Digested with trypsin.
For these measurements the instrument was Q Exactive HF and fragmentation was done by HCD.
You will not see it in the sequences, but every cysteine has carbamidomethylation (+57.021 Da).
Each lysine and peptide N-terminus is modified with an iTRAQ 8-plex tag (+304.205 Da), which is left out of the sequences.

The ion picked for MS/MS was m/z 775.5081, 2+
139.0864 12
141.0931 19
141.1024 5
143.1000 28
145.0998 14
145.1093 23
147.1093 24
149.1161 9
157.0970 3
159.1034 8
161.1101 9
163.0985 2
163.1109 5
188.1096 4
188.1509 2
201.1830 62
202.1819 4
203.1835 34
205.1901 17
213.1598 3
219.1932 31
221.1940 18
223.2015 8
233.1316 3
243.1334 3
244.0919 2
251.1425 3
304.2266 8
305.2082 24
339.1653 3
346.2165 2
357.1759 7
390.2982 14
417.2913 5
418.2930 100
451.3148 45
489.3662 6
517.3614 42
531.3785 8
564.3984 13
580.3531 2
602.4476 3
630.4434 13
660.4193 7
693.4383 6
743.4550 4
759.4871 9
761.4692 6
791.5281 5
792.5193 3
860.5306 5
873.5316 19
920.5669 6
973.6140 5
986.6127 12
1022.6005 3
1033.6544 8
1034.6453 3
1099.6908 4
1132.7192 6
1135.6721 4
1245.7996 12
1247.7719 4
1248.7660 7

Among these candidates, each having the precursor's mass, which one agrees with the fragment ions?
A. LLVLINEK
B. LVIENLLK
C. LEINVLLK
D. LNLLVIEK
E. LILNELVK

Candidate B. Matched b and y ions stand at 8 for A, 13 for B, 8 for C, 7 for D and 6 for E.

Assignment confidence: secure
Labelled peaks: 418.2930 [b1], 451.3148 [y1], 517.3614 [b2], 305.2082 [whole tag], 873.5316 [b5], 390.2982 [a1], 564.3984 [y2], 630.4434 [b3], 986.6127 [b6], 759.4871 [b4], 1033.6544 [y6], 357.1759 [internal IEN], 489.3662 [a2], 1132.7192 [y7], 920.5669 [y5], 791.5281 [y4], 1099.6908 [b7], 602.4476 [a3], 339.1653 [internal IEN-H2O]